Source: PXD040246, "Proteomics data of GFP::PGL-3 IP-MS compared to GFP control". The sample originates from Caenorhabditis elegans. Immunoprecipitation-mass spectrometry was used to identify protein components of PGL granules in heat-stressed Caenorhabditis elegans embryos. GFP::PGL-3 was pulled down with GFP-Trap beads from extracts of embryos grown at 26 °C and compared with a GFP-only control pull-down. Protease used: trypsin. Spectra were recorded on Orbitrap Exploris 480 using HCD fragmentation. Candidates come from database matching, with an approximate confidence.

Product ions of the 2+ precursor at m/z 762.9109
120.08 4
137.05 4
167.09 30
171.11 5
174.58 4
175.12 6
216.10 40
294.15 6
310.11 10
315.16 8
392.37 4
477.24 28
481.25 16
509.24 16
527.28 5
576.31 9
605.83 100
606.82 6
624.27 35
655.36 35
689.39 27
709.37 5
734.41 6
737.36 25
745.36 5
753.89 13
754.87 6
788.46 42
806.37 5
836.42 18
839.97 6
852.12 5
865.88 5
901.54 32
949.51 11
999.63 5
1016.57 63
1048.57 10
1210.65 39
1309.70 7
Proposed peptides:
1) SQVH[Carbamidomethyl]DIVLVGGSTR: high
Theoretical neutral mass: 1523.8056 Da; Precursor mass error: +1.1 ppm; Matched intensity: 82%; Cleavages seen: 9 of 13; Taxon: Caenorhabditis elegans; Observed mass: 1523.807 Da
Peak identities:
120.08 4 ?
137.05 4 ?
167.09 30 ?
171.11 5 ?
174.58 4 ?
175.12 6 y1
216.10 40 b2
294.15 6 VH[Carbamidomethyl] internal
310.11 10 H[Carbamidomethyl]D internal
315.16 8 b3
392.37 4 ?
477.24 28 y5
481.25 16 a4
509.24 16 b4
527.28 5 ?
576.31 9 y6
605.83 100 y11++
606.82 6 ?
624.27 35 b5
655.36 35 y12++
689.39 27 y7
709.37 5 ?
734.41 6 ?
737.36 25 b6
745.36 5 ?
753.89 13 ?
754.87 6 ?
788.46 42 y8
806.37 5 ?
836.42 18 b7
839.97 6 ?
852.12 5 ?
865.88 5 ?
901.54 32 y9
949.51 11 b8
999.63 5 ?
1016.57 63 y10
1048.57 10 b9
1210.65 39 y11
1309.70 7 y12